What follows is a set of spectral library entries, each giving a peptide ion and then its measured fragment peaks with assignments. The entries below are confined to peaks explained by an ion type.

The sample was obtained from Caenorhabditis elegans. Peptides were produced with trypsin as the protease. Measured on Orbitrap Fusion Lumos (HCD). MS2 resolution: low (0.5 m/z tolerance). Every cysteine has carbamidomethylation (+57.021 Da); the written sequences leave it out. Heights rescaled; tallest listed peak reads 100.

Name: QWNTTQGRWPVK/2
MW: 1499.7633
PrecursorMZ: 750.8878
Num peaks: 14
287.13 14 a2
298.10 7 b2-NH3
315.17 11 b2
343.32 14 y3
429.30 6 b3
529.38 9 y4
725.34 12 y6-NH3
742.39 100 y6
870.52 9 y7
972.35 17 b8
1072.48 6 y9
1141.52 6 b9-NH3
1169.56 6 y10-NH3
1186.62 7 y10
Assignment confidence: 99%